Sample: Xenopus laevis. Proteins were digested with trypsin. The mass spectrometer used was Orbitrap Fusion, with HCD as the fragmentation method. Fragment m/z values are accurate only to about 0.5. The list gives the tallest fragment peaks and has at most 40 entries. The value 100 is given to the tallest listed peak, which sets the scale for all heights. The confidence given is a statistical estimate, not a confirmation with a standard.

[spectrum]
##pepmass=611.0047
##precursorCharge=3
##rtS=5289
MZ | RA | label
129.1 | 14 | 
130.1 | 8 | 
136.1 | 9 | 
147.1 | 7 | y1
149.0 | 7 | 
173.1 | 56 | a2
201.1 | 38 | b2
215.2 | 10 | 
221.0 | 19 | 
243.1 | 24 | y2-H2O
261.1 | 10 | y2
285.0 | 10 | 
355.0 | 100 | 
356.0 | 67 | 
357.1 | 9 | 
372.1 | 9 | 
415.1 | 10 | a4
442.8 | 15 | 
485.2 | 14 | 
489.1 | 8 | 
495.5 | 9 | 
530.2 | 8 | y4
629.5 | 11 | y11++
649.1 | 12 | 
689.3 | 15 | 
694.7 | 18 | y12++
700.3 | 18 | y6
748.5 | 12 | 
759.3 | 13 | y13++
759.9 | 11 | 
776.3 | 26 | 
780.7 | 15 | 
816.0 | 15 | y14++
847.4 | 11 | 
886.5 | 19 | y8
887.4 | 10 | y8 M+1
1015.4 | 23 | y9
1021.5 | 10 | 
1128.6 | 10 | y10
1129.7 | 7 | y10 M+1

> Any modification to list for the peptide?
None to report.

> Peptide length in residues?
16 residues.

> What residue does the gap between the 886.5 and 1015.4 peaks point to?
The step is 128.9; glutamate (E) has residue mass 129.0 and matches it.

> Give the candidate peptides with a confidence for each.
1. SLLEMELESVGIRLNK (0.99)